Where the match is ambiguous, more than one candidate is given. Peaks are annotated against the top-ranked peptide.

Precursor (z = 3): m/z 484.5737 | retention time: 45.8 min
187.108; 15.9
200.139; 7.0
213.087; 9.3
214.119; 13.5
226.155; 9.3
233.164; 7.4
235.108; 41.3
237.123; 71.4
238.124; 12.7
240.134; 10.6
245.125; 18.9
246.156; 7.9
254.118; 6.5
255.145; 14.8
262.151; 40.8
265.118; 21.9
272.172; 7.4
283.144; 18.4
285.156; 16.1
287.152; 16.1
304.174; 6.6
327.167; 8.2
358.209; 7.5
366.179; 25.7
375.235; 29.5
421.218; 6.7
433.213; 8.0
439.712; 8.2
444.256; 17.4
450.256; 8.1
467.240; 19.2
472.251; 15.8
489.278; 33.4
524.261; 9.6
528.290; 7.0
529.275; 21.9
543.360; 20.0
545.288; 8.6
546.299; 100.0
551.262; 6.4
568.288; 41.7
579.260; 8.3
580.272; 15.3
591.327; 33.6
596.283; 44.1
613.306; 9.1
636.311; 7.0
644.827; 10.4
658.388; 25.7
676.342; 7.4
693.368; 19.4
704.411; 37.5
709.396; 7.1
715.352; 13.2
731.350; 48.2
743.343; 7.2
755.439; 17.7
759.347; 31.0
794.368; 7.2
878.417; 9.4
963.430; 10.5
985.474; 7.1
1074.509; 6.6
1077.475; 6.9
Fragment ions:
262.151	y2 +SR
375.235	y3 +L
489.278	y4 +N
546.299	y5 +G
693.368	y6 +F
985.474	y8 +EY
644.827	y10++ +FR
467.240	b3 +YFR
596.283	b4 +E
759.347	b5 +Y
963.430	b7 +FG
1077.475	b8 +N
245.125	y2-NH3
358.209	y3-NH3
472.251	y4-NH3
528.290	y5-H2O
529.275	y5-NH3
676.342	y6-NH3
636.311	y10-NH3++
579.260	b4-NH3
283.144	a2
568.288	a4
731.350	a5
285.156	internal GNL
Potential peptides:
* YFREYFGNLSR: 99%
Error: -0.1 ppm
Backbone bonds with an ion: 8 of 10
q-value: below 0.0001
Protein: Leucine-rich domain-containing protein (LMXM_20_0300, E9AUH1)
Position in protein: 259-269
Precursor neutral mass: 1450.699 Da
Order taken from the database: F2-R3, S10-R11

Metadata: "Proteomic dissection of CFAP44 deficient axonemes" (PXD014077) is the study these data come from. The sample material stems from Leishmania mexicana MHOM/GT/2001/U1103. The study asks how loss of the axonemal protein CFAP44 changes the protein composition of the Leishmania mexicana flagellar axoneme. Flagellar skeletons were purified from CFAP44 knockout promastigotes and the parental Cas9 T7 line and compared by label-free quantitative proteomics. Sample details: strain: MHOM/GT/2001/U1103 Cas9 T7; material: flagellar skeletons (axonemes) of promastigotes; genotype: parental (Cas9 T7); extract: detergent- and salt-insoluble flagellar skeleton fraction. Cleavage enzyme: trypsin. The fragmentation method was HCD, and the measurements were made on Q Exactive.